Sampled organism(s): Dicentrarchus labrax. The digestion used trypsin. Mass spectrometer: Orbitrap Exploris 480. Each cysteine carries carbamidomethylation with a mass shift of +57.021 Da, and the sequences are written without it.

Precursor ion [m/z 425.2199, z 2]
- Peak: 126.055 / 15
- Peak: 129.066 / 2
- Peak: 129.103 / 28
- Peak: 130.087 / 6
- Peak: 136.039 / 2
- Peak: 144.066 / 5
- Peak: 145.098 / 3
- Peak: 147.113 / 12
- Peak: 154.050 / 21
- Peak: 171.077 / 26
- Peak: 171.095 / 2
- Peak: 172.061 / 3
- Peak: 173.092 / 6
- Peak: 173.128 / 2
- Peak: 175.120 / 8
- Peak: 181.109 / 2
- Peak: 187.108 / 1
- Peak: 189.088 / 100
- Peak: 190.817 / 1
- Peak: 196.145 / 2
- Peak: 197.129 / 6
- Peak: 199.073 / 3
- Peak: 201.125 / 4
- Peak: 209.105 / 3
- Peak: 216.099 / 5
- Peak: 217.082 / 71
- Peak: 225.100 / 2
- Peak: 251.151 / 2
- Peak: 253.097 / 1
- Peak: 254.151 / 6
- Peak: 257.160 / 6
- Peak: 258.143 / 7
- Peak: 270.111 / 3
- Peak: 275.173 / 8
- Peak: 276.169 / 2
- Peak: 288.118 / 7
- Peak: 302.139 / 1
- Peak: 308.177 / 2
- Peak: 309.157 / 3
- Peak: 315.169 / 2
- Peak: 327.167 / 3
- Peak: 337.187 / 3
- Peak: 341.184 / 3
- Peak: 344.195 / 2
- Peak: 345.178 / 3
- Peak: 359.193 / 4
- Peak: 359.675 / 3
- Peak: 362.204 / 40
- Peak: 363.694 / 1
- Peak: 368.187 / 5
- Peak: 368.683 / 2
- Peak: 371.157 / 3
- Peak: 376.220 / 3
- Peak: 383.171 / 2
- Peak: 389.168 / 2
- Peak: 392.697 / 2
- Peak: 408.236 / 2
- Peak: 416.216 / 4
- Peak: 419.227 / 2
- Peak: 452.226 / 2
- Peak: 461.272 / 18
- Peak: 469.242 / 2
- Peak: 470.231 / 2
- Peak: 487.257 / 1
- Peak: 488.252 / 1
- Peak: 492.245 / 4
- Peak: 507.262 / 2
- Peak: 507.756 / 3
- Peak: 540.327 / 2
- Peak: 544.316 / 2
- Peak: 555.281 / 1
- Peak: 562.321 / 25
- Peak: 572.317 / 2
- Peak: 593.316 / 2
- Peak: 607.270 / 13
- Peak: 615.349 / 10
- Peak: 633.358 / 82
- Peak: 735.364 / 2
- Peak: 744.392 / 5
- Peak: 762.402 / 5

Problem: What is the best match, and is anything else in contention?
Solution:
1. SEATVSQK (firm, 99%)

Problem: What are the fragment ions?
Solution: 129.103: y1-H2O; 130.087: y1-NH3; 145.098: int. AT-CO; 147.113: y1; 173.092: int. AT; 173.128: int. TV-CO; 187.108: int. VS; 189.088: a2; 199.073: b2-H2O; 201.125: int. TV; 216.099: int. SQ; 217.082: b2; 257.160: y2-H2O; 258.143: y2-NH3; 270.111: b3-H2O; 275.173: y2; 288.118: b3; 308.177: y6-H2O++; 315.169: int. VSQ; 344.195: y3-H2O; 345.178: y3-NH3; 359.193: int. ATVS; 362.204: y3; 371.157: b4-H2O; 389.168: b4; 416.216: precursor-H2O++; 461.272: y4; 470.231: b5-H2O; 562.321: y5; 615.349: y6-H2O; 633.358: y6; 744.392: y7-H2O; 762.402: y7

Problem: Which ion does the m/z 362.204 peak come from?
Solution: The peak at m/z 362.204 comes from y3, that is, the last 3 residues (SQK), charge 1+.

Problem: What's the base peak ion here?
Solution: The ion a2 accounts for m/z 189.088: the first 2 residues (SE), charge 1+, minus CO.

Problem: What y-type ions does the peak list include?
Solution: y1, y2, y3, y4, y5, y6 and y7.